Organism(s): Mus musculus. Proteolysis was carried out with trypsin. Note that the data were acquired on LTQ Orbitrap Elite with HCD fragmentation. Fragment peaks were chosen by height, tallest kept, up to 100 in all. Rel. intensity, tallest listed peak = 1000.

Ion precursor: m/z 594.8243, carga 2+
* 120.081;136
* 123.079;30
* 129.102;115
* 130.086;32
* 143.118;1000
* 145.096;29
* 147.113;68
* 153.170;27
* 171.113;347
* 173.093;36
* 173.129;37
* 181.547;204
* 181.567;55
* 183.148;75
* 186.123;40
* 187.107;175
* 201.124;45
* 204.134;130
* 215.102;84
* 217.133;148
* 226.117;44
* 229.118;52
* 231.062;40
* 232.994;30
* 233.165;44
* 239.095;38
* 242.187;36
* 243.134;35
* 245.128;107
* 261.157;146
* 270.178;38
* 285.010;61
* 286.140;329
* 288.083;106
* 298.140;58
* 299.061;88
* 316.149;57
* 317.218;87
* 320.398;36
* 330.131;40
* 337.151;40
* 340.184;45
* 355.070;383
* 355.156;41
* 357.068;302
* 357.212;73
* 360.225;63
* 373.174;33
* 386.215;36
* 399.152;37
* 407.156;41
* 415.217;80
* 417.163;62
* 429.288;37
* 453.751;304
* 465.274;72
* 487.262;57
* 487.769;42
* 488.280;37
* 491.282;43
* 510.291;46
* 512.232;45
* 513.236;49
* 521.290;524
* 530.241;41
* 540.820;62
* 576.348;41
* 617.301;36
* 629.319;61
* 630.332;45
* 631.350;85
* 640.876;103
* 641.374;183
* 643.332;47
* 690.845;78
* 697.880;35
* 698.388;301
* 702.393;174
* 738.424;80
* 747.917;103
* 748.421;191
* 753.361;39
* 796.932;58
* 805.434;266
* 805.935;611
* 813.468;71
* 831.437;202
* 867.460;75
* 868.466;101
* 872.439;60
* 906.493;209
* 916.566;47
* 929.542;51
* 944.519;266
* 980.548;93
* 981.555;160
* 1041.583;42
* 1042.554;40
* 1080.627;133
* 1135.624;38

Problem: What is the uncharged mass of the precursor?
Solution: It comes to 1187.634 Da, via (m/z − 1.00728) × 2.

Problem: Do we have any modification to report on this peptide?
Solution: None to report.

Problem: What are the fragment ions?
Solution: 147.113 = y1, 204.134 = y2, 317.218 = y3, 631.350 = y5, 702.393 = y6, 831.437 = y7, 944.519 = y8, 521.290 = y9²⁺, 245.128 = b2, 129.102 = y1-H2O, 130.086 = y1-NH3, 186.123 = y2-H2O, 187.107 = y2-NH3, 217.133 = a2, 340.184 = internal PLE, 120.081 = imm(F)

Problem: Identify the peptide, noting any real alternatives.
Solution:
* FPLEAWQIGK, probability 0.99

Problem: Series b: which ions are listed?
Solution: b2.

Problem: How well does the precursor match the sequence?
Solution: The calculated m/z comes out at 594.8242, for an error of +0.1 ppm.